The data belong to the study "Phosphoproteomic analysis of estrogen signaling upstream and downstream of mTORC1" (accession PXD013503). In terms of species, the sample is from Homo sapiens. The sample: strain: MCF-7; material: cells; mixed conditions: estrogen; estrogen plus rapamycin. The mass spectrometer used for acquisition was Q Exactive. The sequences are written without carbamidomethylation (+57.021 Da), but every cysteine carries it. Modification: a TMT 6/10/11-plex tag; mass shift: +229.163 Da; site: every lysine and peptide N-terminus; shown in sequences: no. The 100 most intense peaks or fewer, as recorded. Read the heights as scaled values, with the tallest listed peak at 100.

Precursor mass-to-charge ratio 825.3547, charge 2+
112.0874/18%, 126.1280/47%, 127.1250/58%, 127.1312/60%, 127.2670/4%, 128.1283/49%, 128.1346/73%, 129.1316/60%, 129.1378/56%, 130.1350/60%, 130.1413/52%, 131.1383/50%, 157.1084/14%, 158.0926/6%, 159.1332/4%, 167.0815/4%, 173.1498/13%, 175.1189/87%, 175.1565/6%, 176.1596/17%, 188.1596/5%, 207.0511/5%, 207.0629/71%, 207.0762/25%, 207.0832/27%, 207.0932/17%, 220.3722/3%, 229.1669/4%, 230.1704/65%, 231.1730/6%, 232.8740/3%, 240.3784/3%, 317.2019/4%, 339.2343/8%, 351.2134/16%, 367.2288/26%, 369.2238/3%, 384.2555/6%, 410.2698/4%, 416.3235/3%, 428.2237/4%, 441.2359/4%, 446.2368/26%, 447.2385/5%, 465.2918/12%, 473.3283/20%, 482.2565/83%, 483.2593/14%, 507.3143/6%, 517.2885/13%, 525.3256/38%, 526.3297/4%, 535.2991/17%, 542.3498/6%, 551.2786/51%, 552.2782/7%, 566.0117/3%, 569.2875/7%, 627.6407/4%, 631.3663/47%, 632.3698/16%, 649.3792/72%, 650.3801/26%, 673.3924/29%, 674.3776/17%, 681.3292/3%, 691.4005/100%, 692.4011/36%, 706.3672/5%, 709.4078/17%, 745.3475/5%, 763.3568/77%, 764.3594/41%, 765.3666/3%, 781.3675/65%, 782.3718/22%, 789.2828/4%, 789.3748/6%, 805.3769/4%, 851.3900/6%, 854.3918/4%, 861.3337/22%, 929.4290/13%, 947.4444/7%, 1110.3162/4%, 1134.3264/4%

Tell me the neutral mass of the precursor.
1648.695 Da; that is (m/z − 1.00728) times 2.

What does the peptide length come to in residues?
Peptide length = 11 residues.

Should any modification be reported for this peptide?
Yes, as follows: phosphorylation on S3 and phosphorylation on S7.

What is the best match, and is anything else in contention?
HDS[Phospho]PDPS[Phospho]PPRR
Reliability: 0.99
Alternative assignments: none found

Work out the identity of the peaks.
691.4005 [y6-98]; 175.1189 [y1]; 482.2565 [b2]; 763.3568 [b5-98]; 128.1346 [tag reporter]; 230.1704 [whole tag]; 130.1350 [tag reporter]; 127.1312 [tag reporter]; 129.1316 [tag reporter]; 127.1250 [tag reporter]; 129.1378 [tag reporter]; 130.1413 [tag reporter]; 551.2786 [b3-98]; 131.1383 [tag reporter]; 128.1283 [tag reporter]; 126.1280 [tag reporter]; 764.3594 [b5-98 M+1]; 525.3256 [y4]; 692.4011 [y6-98 M+1]; 367.2288 [b1]; 861.3337 [b5]; 112.0874 [immonium R-17]; 351.2134 [internal PPR]; 157.1084 [y1-18]; 483.2593 [b2 M+1]; 339.2343 [a1]; 552.2782 [b3-98 M+1]; 507.3143 [y4-18]; 158.0926 [y1-17]; 789.3748 [y6]; 231.1730 [whole tag M+1]; 526.3297 [y4 M+1]; 765.3666 [b5-98 M+2]

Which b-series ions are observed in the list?
b1, b2 and b5.